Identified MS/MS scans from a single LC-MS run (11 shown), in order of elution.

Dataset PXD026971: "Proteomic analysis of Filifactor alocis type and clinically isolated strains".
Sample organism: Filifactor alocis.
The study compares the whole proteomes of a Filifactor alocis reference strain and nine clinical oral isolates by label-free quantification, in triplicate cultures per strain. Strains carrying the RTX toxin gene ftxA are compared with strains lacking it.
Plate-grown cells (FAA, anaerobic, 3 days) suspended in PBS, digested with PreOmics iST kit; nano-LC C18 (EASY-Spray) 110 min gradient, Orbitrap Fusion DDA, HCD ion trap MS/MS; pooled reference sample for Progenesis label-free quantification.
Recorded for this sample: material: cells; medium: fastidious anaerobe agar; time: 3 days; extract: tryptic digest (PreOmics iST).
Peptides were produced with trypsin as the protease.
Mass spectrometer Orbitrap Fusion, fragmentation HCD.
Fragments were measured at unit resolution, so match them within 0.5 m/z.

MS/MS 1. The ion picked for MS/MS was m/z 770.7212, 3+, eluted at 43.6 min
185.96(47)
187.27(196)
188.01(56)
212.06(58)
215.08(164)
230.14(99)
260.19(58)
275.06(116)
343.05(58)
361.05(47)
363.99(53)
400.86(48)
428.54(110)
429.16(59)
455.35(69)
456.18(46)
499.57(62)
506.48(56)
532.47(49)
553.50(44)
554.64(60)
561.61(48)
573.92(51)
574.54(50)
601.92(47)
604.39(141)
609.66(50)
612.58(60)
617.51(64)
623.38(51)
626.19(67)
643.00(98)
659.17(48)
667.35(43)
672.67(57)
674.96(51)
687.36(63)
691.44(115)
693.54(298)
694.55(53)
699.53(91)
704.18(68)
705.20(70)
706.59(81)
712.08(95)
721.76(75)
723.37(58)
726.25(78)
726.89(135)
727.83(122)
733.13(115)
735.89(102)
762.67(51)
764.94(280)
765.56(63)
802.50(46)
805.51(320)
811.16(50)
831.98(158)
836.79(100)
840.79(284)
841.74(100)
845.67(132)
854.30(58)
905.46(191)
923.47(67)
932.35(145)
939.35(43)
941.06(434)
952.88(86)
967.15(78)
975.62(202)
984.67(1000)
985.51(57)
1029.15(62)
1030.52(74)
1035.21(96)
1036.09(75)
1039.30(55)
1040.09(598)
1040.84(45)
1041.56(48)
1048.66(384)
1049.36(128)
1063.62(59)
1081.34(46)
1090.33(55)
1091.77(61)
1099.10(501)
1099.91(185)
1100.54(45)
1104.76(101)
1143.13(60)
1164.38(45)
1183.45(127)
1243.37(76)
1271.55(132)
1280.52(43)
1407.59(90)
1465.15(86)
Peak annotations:
b_2	215.08
y_2	275.06
b_3	343.05
y_5	604.39
y_6	691.44
y_19+++	699.53
y_12++	704.18
y_20+++	733.13
precursor-H2O+++	764.94
b_8	802.50
y_14++	805.51
y_15-H2O++	831.98
y_15++	840.79
y_7	854.30
y_16++	905.46
y_17++	941.06
b_18-H2O++	952.88
y_18-H2O++	975.62
y_18++	984.67
y_19++	1048.66
y_20++	1099.10
y_10	1183.45
y_12	1407.59
Proposed peptide: ITQSAEATTHSTDLYSDTLKK (confident, 99%)
Molecular formula: C98H160N26O38 | Monoisotopic mass: 2309.1387 Da | Precursor error: +1.3 ppm | Explained intensity: 44% | Bonds covered: 14 of 20 | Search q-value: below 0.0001 | Species: Filifactor alocis | Precursor neutral mass: 2309.142 Da

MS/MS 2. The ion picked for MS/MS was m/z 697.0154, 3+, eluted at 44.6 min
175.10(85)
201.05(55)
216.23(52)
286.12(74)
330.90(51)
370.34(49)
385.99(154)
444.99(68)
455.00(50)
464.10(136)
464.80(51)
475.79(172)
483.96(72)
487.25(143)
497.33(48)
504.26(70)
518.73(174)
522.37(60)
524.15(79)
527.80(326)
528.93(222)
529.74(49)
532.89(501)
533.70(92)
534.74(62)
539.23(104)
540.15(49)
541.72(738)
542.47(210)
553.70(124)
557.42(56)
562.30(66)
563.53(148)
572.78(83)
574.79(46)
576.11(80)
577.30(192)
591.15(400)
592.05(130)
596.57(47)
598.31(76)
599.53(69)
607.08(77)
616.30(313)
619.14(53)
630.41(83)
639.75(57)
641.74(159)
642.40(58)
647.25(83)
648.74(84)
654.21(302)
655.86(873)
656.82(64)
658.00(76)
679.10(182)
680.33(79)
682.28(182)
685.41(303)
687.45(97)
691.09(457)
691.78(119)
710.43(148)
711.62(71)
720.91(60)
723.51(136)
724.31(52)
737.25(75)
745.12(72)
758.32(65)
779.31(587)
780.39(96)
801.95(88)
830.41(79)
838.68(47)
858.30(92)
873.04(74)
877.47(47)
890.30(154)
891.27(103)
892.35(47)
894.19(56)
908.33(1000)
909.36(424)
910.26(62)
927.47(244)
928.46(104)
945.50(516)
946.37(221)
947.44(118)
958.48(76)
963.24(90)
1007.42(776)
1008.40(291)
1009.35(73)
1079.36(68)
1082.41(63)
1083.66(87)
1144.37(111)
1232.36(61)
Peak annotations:
y_1	175.10
b_2	286.12
y_4	487.25
y_8++	504.26
b_10-H2O++	532.89
b_5-H2O	539.23
b_5-H2O 13C	540.15
b_10++	541.72
y_9++	572.78
b_11++	591.15
y_5-H2O	598.31
y_5	616.30
y_17+++	654.21
b_12++	655.86
precursor-H2O+++	691.09
y_12++	710.43
b_13++	737.25
y_6	779.31
y_6 13C	780.39
b_14++	801.95
a_8	830.41
b_8	858.30
y_7-H2O	890.30
y_7-H2O 13C	891.27
y_7	908.33
y_7 13C	909.36
b_9-H2O	927.47
b_9-H2O 13C	928.46
b_9	945.50
b_9 13C	946.37
y_8	1007.42
y_8 13C	1008.40
b_10	1082.41
y_9	1144.37
Proposed peptide: ERGITISTSHVEYETPNR (confident, 99%)
Molecular formula: C88H141N27O32 | Monoisotopic mass: 2088.0236 Da | Precursor error: +0.4 ppm | Explained intensity: 60% | Bonds covered: 11 of 17 | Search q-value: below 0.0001 | Species: Filifactor alocis | Precursor neutral mass: 2088.024 Da

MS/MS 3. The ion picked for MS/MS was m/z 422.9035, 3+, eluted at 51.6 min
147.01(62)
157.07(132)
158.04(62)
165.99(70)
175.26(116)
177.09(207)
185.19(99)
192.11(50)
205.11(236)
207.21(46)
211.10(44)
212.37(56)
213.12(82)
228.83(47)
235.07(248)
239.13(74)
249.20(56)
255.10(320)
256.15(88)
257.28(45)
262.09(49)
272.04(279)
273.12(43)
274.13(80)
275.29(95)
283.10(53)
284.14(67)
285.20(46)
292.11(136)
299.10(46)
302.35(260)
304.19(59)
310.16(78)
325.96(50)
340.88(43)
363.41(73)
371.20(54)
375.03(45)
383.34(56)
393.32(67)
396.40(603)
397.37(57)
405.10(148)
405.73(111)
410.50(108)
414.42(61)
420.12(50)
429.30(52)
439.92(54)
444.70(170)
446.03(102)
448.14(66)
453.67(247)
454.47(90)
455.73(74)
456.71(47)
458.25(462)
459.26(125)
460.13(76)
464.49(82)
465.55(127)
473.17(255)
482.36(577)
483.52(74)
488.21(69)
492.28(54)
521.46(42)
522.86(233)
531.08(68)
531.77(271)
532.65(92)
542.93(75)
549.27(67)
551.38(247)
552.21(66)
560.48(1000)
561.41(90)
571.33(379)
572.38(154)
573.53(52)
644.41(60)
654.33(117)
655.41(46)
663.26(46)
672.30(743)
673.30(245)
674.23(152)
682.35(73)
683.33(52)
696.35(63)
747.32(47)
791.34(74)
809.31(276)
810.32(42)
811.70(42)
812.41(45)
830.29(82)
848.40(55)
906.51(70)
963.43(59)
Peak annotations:
y_1-H2O	157.07
y_1	175.26
a_2	177.09
b_2	205.11
y_2-NH3	255.10
y_2	272.04
b_3	304.19
y_3	371.20
b_8-H2O++ or y_7-H2O++	396.40
y_7++ or b_8++	405.10
y_8++	453.67
y_4	458.25
y_4 13C	459.26
y_9++	482.36
y_10-H2O++	522.86
y_10++	531.77
y_11-H2O++	551.38
y_11++	560.48
y_5	571.33
y_5 13C	572.38
y_6	672.30
y_6 13C	673.30
b_7	696.35
y_7 or b_8	809.31
y_8	906.51
y_9	963.43
Proposed peptide: FGVGPHTISVPR (confident, 99%)
Molecular formula: C58H91N17O15 | Monoisotopic mass: 1265.6881 Da | Precursor error: +0.5 ppm | Explained intensity: 56% | Bonds covered: 10 of 11 | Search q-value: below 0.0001 | Species: Filifactor alocis | Precursor neutral mass: 1265.689 Da

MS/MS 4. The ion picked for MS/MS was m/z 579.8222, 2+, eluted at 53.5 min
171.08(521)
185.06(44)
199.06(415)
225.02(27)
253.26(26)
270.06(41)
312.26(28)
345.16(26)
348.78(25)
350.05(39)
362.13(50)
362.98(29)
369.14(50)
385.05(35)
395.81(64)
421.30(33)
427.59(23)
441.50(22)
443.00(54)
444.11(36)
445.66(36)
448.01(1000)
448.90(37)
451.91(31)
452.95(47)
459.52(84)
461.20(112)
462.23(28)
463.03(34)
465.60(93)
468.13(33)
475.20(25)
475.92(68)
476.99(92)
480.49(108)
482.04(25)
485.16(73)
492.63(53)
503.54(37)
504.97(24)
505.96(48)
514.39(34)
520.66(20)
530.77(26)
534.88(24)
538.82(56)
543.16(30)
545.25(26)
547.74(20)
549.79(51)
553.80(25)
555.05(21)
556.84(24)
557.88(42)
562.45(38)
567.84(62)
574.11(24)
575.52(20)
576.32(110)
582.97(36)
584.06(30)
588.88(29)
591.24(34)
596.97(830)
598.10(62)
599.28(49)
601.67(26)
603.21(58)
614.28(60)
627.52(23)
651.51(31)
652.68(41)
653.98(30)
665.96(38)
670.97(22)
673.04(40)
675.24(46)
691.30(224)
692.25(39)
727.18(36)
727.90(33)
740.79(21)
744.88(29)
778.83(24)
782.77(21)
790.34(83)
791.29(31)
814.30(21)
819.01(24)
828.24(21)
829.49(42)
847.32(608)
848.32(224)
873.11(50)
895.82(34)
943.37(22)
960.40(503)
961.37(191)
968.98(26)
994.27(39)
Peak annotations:
a_2	171.08
b_2	199.06
y_3	362.13
b_4	369.14
y_4	476.99
y_9++	480.49
y_5	576.32
y_6	691.30
y_6 13C	692.25
y_7	790.34
y_7 13C	791.29
y_8	847.32
y_8 13C	848.32
y_9-NH3	943.37
y_9	960.40
y_9 13C	961.37
Proposed peptide: VVIGVDVDQSK (confident, 99%)
Molecular formula: C50H87N13O18 | Monoisotopic mass: 1157.6292 Da | Precursor error: +0.6 ppm | Explained intensity: 40% | Bonds covered: 7 of 10 | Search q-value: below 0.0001 | Species: Filifactor alocis | Precursor neutral mass: 1157.630 Da

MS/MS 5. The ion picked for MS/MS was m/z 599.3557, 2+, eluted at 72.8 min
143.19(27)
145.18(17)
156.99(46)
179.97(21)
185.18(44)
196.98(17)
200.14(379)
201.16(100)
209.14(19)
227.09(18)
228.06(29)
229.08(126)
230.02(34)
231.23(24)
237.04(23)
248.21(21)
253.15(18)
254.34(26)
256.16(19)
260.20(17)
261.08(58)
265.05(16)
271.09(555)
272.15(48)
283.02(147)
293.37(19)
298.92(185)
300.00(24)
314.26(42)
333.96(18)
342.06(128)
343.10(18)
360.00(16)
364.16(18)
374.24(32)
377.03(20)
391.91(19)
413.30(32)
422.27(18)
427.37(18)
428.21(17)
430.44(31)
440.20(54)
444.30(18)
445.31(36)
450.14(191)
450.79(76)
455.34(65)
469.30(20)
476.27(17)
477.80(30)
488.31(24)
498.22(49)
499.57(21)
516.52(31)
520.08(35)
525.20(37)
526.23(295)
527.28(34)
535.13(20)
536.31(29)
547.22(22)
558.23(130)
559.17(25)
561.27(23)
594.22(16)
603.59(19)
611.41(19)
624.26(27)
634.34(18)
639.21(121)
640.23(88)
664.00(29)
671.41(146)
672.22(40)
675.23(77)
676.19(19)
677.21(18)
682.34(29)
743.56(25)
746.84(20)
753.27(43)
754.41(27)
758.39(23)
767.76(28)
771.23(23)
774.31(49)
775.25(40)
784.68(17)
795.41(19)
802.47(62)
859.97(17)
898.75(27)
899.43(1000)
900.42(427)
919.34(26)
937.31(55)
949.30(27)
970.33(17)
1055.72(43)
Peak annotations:
b_3	200.14
y_2	261.08
a_4	271.09
b_4	298.92
y_3	374.24
y_4	445.31
y_8++	450.14
y_5	558.23
y_5 13C	559.17
y_6	671.41
y_6 13C	672.22
b_8	753.27
b_8 13C	754.41
y_7	802.47
y_8	899.43
y_8 13C	900.42
b_10	937.31
Proposed peptide: AAGVPMIIAINK (confident, 99%)
Molecular formula: C54H96N14O14S | Monoisotopic mass: 1196.6951 Da | Precursor error: +1.4 ppm | Explained intensity: 52% | Bonds covered: 8 of 11 | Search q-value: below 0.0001 | Species: Filifactor alocis | Precursor neutral mass: 1196.697 Da

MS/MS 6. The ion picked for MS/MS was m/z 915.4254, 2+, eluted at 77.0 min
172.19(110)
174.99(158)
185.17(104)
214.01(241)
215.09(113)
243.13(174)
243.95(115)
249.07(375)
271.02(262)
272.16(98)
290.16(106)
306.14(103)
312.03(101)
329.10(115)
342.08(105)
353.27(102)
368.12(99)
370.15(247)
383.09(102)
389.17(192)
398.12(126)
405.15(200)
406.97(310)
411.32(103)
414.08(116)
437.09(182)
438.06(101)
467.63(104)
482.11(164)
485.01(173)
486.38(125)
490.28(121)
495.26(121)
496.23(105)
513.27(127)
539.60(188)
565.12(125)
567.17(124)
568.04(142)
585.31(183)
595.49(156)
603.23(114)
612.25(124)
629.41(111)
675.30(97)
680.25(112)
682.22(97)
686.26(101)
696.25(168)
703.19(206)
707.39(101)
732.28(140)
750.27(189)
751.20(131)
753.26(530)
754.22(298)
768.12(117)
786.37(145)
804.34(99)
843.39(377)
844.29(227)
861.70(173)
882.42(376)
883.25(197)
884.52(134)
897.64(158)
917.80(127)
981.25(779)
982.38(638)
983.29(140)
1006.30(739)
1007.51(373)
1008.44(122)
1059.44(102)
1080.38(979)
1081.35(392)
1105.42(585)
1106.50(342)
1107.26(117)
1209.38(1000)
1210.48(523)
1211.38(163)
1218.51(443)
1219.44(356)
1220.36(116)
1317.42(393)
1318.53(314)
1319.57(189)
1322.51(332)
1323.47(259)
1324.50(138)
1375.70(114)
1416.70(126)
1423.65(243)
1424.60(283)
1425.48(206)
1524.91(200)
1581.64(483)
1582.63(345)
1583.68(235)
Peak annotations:
y_1	174.99
b_2	249.07
y_2	290.16
b_3	306.14
b_4-H2O	389.17
b_4	406.97
y_3	437.09
y_4	565.12
b_6-H2O	603.23
y_5	696.25
b_7-H2O	732.28
b_7	750.27
y_6	753.26
y_6 13C	754.22
y_7	882.42
y_7 13C	883.25
y_8	981.25
b_10-H2O	1059.44
y_9	1080.38
y_9 13C	1081.35
y_10	1209.38
y_10 13C	1210.48
y_11	1322.51
y_11 13C	1323.47
y_12	1423.65
y_14	1581.64
y_14 13C	1582.63
Proposed peptide: TM[+15.9949]GTTLEVVEGMQFDR (confident, 99%)
Molecular formula: C76H124N20O28S2 | Monoisotopic mass: 1828.8335 Da | Precursor error: +1.5 ppm | Explained intensity: 40% | Bonds covered: 14 of 15 | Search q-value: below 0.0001 | Species: Filifactor alocis | Precursor neutral mass: 1828.836 Da

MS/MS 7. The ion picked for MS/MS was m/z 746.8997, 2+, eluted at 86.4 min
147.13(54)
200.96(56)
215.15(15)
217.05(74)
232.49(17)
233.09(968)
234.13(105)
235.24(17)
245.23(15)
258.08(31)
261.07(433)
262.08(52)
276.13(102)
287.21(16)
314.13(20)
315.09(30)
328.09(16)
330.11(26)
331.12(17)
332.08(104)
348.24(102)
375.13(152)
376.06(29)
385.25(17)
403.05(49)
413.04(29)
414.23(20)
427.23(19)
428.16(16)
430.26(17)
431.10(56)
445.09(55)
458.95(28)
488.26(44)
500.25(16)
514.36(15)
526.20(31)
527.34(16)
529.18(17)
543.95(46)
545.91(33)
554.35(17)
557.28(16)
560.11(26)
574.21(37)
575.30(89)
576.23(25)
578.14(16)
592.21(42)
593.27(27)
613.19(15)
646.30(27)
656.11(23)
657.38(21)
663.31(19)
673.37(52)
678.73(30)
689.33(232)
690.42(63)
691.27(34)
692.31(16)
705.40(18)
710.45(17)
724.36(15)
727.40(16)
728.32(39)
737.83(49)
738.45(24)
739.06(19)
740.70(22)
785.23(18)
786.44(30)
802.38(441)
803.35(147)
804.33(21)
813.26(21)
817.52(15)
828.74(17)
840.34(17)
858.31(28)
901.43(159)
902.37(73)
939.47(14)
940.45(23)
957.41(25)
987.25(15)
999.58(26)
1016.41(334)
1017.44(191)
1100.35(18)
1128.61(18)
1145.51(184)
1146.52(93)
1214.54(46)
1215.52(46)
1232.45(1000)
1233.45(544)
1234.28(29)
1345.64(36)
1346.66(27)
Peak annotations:
y_1	147.13
a_2	233.09
y_2-H2O	258.08
b_2	261.07
y_2	276.13
b_3-H2O	330.11
b_3	348.24
y_3	375.13
y_3 13C	376.06
y_4	488.26
b_5-H2O	574.21
y_5	575.30
y_5 13C	576.23
b_5	592.21
y_6	689.33
y_6 13C	690.42
b_6	691.27
b_6 13C	692.31
precursor-H2O++	737.83
b_7-H2O	786.44
y_7	802.38
y_7 13C	803.35
b_7	804.33
y_8	901.43
y_8 13C	902.37
y_9	1016.41
y_9 13C	1017.44
y_10	1145.51
y_10 13C	1146.52
y_11-H2O	1214.54
y_11-NH3	1215.52
y_11	1232.45
y_11 13C	1233.45
y_12	1345.64
Proposed peptide: FLSEDVLNSIVEK (confident, 99%)
Molecular formula: C67H109N15O23 | Monoisotopic mass: 1491.7821 Da | Precursor error: +1.9 ppm | Explained intensity: 77% | Bonds covered: 12 of 12 | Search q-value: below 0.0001 | Species: Filifactor alocis | Precursor neutral mass: 1491.785 Da

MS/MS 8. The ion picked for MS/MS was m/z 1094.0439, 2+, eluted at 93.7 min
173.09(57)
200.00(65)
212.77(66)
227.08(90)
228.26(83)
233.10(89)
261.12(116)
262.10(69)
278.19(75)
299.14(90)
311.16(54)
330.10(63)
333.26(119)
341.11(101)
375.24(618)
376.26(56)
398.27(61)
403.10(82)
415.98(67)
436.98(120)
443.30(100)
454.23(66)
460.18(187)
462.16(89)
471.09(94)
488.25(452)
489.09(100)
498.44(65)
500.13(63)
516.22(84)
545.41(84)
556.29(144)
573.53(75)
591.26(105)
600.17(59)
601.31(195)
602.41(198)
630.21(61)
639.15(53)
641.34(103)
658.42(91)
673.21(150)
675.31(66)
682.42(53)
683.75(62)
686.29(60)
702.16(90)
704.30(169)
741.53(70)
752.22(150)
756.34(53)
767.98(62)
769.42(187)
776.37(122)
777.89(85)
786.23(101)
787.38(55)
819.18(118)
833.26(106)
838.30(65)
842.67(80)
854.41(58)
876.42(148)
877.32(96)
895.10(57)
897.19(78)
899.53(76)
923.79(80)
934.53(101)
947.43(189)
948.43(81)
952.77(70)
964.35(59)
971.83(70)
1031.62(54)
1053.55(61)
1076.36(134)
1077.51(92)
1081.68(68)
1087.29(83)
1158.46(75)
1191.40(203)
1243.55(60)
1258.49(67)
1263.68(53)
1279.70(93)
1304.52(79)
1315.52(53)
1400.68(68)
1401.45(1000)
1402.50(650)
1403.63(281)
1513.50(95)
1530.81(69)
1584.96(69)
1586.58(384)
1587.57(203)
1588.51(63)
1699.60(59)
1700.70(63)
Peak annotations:
a_2	233.10
b_2	261.12
y_3	333.26
b_3	375.24
b_3 13C	376.26
a_4	460.18
y_4	462.16
b_4-NH3	471.09
b_4	488.25
b_4 13C	489.09
y_5	591.26
b_5	601.31
a_6	630.21
b_6-NH3	641.34
b_6	658.42
y_6-H2O	686.29
y_6	704.30
b_7-NH3	769.42
b_7	786.23
b_7 13C	787.38
y_7	819.18
y_8	876.42
y_8 13C	877.32
y_9	947.43
y_9 13C	948.43
y_10	1076.36
y_10 13C	1077.51
y_11	1191.40
y_12	1304.52
y_13	1401.45
y_13 13C	1402.50
y_15	1586.58
y_15 13C	1587.57
Proposed peptide: IFNLLGQPIDEAGDLEEGEK (confident, 99%)
Molecular formula: C96H151N23O35 | Monoisotopic mass: 2186.0743 Da | Precursor error: -0.5 ppm | Explained intensity: 54% | Bonds covered: 16 of 19 | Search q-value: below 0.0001 | Species: Filifactor alocis | Precursor neutral mass: 2186.073 Da

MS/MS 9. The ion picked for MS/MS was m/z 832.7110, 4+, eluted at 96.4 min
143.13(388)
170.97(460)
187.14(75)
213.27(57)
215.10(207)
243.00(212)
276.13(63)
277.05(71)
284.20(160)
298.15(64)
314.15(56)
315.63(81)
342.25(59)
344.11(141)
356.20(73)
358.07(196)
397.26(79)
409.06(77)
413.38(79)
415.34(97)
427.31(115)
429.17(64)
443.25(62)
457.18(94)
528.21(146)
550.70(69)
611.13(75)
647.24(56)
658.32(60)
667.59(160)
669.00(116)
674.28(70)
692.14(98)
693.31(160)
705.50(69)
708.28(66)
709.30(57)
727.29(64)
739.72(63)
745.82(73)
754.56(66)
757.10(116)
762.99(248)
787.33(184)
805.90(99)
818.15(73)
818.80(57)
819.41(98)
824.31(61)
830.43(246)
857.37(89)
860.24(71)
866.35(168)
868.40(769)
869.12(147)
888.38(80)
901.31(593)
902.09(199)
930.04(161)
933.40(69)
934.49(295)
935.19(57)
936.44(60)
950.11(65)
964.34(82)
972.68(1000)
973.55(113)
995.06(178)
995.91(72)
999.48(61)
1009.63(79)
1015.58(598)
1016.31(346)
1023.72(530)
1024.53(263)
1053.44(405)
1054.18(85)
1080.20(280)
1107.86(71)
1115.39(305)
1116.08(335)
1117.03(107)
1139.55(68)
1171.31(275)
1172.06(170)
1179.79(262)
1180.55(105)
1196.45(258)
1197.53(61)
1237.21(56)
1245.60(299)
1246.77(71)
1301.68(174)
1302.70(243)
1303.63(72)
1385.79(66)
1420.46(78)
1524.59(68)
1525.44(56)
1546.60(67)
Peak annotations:
a_2	143.13
b_2	170.97
y_2	276.13
b_3	284.20
y_5++	315.63
b_4	413.38
b_5	528.21
y_13++	667.59
y_7	857.37
y_25+++	868.40
y_26+++	901.31
y_27+++	934.49
y_28+++	972.68
y_19++	995.06
y_29+++	1015.58
y_20++	1023.72
y_30+++	1053.44
y_21++	1080.20
y_22++	1116.08
y_11	1139.55
y_23++	1179.79
y_12	1196.45
y_12 13C	1197.53
y_24++	1245.60
y_25++	1301.68
Proposed peptide: AVLEDVVLMQALGMKPVISHGGGPAINQLLEK (confident, 99%)
Molecular formula: C148H251N39O43S2 | Monoisotopic mass: 3326.8094 Da | Precursor error: +1.6 ppm | Explained intensity: 49% | Bonds covered: 18 of 31 | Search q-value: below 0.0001 | Species: Filifactor alocis | Precursor neutral mass: 3326.815 Da

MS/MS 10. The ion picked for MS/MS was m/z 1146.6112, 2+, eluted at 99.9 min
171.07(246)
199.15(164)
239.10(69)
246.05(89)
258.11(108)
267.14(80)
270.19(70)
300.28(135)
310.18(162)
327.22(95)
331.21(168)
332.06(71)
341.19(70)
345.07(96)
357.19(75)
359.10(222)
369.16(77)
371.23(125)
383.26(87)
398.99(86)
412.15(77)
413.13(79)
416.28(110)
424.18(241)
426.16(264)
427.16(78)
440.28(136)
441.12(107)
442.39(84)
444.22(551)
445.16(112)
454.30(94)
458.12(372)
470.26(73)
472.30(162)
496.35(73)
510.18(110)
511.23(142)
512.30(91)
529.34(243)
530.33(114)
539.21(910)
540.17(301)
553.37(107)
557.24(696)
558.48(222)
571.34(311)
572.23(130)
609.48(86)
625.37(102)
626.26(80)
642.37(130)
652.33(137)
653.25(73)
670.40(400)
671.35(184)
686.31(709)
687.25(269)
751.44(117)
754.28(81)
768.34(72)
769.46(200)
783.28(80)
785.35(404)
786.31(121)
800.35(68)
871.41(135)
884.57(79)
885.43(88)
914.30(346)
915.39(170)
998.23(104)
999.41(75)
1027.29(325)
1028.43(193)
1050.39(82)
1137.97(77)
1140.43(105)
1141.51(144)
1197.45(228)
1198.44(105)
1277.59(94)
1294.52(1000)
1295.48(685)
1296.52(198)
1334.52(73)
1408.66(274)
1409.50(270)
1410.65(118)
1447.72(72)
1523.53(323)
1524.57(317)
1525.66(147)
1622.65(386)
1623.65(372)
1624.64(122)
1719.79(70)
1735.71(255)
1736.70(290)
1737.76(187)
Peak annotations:
a_2	171.07
b_2	199.15
b_3	300.28
y_2	310.18
a_4	359.10
b_4-H2O	369.16
a_5	416.28
y_3	424.18
b_5-H2O	426.16
b_5-H2O 13C	427.16
b_5	444.22
b_5 13C	445.16
a_6	529.34
y_4	539.21
y_4 13C	540.17
b_6	557.24
a_7	642.37
b_7-H2O	652.33
b_7-H2O 13C	653.25
b_7	670.40
b_7 13C	671.35
y_5	686.31
y_5 13C	687.25
b_8-H2O	751.44
y_6-NH3	768.34
b_8	769.46
y_6	785.35
y_6 13C	786.31
b_9	884.57
y_7	914.30
y_7 13C	915.39
y_8	1027.29
y_8 13C	1028.43
y_9	1140.43
y_10	1197.45
y_10 13C	1198.44
y_11-NH3	1277.59
y_11	1294.52
y_11 13C	1295.48
y_12	1408.66
y_12 13C	1409.50
y_13	1523.53
y_13 13C	1524.57
y_14	1622.65
y_14 13C	1623.65
y_15	1735.71
y_15 13C	1736.70
Proposed peptide: VVTSGIIVDNPGLLEVFDNYK (confident, 99%)
Molecular formula: C105H166N24O33 | Monoisotopic mass: 2291.2049 Da | Precursor error: +1.3 ppm | Explained intensity: 69% | Bonds covered: 17 of 20 | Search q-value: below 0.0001 | Species: Filifactor alocis | Precursor neutral mass: 2291.208 Da

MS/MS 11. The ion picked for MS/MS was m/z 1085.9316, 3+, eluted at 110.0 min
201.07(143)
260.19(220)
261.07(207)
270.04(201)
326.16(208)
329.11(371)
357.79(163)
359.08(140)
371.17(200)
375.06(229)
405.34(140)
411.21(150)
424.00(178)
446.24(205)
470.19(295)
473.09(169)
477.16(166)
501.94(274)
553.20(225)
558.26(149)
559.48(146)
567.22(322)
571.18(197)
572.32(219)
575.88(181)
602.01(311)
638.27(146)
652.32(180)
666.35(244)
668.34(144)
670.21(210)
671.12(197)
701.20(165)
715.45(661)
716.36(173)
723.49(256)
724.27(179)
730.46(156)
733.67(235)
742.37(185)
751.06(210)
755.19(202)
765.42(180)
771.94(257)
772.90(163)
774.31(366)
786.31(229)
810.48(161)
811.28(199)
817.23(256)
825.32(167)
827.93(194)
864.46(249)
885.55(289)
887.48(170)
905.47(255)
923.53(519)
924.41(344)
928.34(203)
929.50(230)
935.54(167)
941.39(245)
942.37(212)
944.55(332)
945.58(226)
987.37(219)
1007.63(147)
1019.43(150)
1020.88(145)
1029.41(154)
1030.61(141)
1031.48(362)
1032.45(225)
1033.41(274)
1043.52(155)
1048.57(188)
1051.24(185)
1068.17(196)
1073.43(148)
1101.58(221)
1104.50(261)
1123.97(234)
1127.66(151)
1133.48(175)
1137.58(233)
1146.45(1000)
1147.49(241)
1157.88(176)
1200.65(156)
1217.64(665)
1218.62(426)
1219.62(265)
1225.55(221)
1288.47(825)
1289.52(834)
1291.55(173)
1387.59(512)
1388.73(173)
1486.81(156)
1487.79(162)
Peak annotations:
a_2	201.07
y_2	260.19
y_3	375.06
y_4	446.24
b_5	470.19
b_6	571.18
b_7-H2O	652.32
b_7	670.21
b_14++	715.45
y_7	774.31
b_17++	885.55
y_8	887.48
b_10-H2O	923.53
b_10-H2O 13C	924.41
b_10	941.39
y_9	944.55
y_9 13C	945.58
y_10	1031.48
y_10 13C	1032.45
b_11	1104.50
y_11	1146.45
y_11 13C	1147.49
y_12	1217.64
y_12 13C	1218.62
y_13	1288.47
b_26-H2O++	1289.52
y_14	1387.59
y_14 13C	1388.73
y_15	1486.81
y_15 13C	1487.79
Proposed peptide: VEGLATVASIYPEVIQVVVAADSGINTIADLK (confident, 99%)
Molecular formula: C146H243N35O48 | Monoisotopic mass: 3254.7650 Da | Precursor error: +2.5 ppm | Explained intensity: 44% | Bonds covered: 18 of 31 | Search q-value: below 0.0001 | Species: Filifactor alocis | Precursor neutral mass: 3254.773 Da